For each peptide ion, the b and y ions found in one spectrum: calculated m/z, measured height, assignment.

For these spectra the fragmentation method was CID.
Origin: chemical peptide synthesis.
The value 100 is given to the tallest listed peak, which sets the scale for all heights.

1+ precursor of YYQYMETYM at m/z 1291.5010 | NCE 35
455.19 3 b3+
618.26 7 b4+
674.25 2 y5+
749.30 9 b5+
837.32 3 y6+
878.34 18 b6+
965.37 3 y7+
979.39 33 b7+
1142.45 100 b8+

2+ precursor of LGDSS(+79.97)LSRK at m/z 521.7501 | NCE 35
171.11 15 b2+
252.17 2 y4++
286.14 61 b3+
303.21 30 y2+
335.67 3 y5++
373.17 21 b4+
379.18 51 y6++
390.25 41 y3+
436.70 77 y7++
448.70 18 b8++
465.21 83 y8++
503.33 100 y4+
540.17 1 b5+
653.25 3 b6+
670.33 16 y5+
740.29 3 b7+
757.36 18 y6+
872.39 8 y7+
896.39 28 b8+
929.41 8 y8+

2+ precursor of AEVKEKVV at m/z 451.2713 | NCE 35
201.09 61 b2+
217.15 15 y2+
279.15 3 b5++
300.16 6 b3+
301.70 3 y5++
343.20 3 b6++
345.25 5 y3+
351.23 100 y6++
392.73 93 b7++
415.75 7 y7++
428.25 24 b4+
474.29 12 y4+
557.29 10 b5+
602.39 27 y5+
685.39 29 b6+
701.46 62 y6+
784.46 18 b7+

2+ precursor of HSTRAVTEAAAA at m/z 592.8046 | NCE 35
377.20 2 b7++
441.73 5 b8++
477.24 24 b9++
480.76 1 y10++
512.76 71 b10++
533.26 1 y6+
548.28 100 b11++
553.28 3 b5+
652.35 3 b6+
753.40 2 b7+
882.44 3 b8+
953.48 2 b9+
1024.52 2 b10+
1047.54 2 y11+

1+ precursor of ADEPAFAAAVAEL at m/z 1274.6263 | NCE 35
484.20 1 b5+
573.32 1 y6+
631.27 1 b6+
644.36 3 y7+
702.31 5 b7+
773.35 12 b8+
791.43 2 y8+
844.38 24 b9+
943.45 95 b10+
959.52 9 y10+
1014.49 59 b11+
1088.56 5 y11+
1143.53 100 b12+

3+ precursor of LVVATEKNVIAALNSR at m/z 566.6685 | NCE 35
213.16 1 b2+
262.15 6 y2+
280.66 1 y5++
316.18 9 y6++
372.72 30 y7++
376.19 43 y3+
422.26 2 y8++
428.25 6 b8++
477.78 59 b9++
479.28 8 y9++
484.31 5 b5+
489.28 53 y4+
534.33 50 b10++
543.32 6 y10++
560.32 45 y5+
605.36 39 b12++
613.36 6 b6+
631.35 100 y6+
658.37 1 y12++
661.91 28 b13++
693.89 2 y13++
718.93 11 b14++
741.45 3 b7+
743.42 2 y14++
744.44 34 y7+
762.44 6 b15++
792.96 2 y15++
855.49 10 b8+
954.56 37 b9+
1067.65 5 b10+

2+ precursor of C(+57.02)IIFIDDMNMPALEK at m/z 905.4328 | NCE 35
274.12 7 b2+
276.16 4 y2+
387.21 21 b3+
389.24 5 y3+
460.28 2 y4+
534.27 21 b4+
557.33 78 y5+
647.36 23 b5+
688.37 22 y6+
712.33 4 y12++
762.39 14 b6+
768.88 18 y13++
802.41 26 y7+
825.42 2 y14++
877.41 17 b7+
933.45 13 y8+
1008.45 11 b8+
1048.48 22 y9+
1122.50 15 b9+
1163.51 100 y10+
1253.54 56 b10+
1276.59 45 y11+
1350.59 2 b11+
1421.63 6 b12+
1423.66 65 y12+
1534.71 12 b13+
1536.74 24 y13+
1663.75 11 b14+